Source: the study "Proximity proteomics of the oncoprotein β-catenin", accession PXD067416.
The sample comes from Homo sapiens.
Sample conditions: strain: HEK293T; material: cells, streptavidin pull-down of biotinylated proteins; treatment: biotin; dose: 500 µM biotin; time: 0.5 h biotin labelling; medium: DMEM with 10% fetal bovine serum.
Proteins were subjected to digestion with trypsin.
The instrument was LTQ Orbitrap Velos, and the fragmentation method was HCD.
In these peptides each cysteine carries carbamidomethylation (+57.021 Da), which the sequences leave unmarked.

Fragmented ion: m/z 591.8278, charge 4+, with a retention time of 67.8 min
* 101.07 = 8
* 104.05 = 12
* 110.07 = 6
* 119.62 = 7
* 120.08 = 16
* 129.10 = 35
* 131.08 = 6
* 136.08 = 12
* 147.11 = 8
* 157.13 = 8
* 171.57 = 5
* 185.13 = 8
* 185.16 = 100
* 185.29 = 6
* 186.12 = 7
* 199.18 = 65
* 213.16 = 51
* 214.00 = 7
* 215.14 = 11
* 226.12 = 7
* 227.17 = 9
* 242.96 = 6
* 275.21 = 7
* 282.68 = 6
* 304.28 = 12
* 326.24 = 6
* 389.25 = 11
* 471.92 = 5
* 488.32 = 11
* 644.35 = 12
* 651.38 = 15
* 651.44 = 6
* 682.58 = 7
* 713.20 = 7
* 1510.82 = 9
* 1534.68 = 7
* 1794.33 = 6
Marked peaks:
* 101.07 = immonium Q
* 104.05 = immonium M
* 129.10 = y1-H2O
* 136.08 = immonium Y
* 147.11 = y1
* 185.16 = a2
* 186.12 = GK internal
* 199.18 = II-CO internal
* 213.16 = b2
* 227.17 = II internal
* 275.21 = y2
* 326.24 = b3
* 389.25 = y3
* 488.32 = y4
* 651.38 = y5
Interpretation: VIILGDSGVGKTSLMNQYVNKK
Certainty: 0.90
Formula: C104H178N28O32S
Monoisotopic mass: 2363.2883 Da
Precursor mass error: -2.6 ppm
Explained intensity: 68%
Bonds covered: 7 of 21
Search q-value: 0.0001
Neutral mass: 2363.282 Da
Residues the ladder does not order: V1-I2, L4-Q17